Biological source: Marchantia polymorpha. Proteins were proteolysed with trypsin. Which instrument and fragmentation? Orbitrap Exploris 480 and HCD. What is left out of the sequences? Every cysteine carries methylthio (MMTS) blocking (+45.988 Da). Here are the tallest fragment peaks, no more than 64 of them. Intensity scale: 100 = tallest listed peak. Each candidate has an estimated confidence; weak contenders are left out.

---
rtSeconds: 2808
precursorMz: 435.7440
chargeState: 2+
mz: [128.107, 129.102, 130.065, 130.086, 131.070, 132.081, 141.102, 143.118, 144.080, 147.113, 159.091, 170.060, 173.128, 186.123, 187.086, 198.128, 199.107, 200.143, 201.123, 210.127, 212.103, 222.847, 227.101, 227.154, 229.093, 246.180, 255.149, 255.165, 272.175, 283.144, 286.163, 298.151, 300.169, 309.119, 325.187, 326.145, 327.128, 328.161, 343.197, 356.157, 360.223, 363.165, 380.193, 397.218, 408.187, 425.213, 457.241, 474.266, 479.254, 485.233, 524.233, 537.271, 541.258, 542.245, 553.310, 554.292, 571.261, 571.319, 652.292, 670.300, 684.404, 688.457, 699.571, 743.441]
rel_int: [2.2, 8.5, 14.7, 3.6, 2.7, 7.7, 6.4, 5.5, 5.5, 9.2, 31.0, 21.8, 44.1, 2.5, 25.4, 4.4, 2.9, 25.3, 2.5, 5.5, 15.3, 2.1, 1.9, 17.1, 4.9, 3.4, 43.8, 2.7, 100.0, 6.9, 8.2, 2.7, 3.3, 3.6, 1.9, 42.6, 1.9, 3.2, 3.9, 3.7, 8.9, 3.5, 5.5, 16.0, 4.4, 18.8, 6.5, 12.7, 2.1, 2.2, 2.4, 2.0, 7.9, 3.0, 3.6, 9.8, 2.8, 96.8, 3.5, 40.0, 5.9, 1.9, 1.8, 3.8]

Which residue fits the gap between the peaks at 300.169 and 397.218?
That is a gap of 97.049, so it matches proline (P) (residue mass 97.053).

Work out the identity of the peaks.
147.113 (y1), 246.180 (y2), 360.223 (y3), 474.266 (y4), 571.319 (y5), 286.163 (y5++), 684.404 (y6), 300.169 (b2), 397.218 (b3), 129.102 (y1-H2O), 130.086 (y1-NH3), 343.197 (y3-NH3), 457.241 (y4-NH3), 554.292 (y5-NH3), 272.175 (a2), 212.103 (PN internal), 229.093 (NN internal), 325.187 (IPN internal), 326.145 (PNN internal), 328.161 (NNV internal), 425.213 (PNNV internal), 159.091 (imm W)

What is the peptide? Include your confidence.
WIPNNVK
Estimated confidence: high

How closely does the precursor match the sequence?
The calculated value is m/z 435.7452, and the resulting error is -2.9 ppm.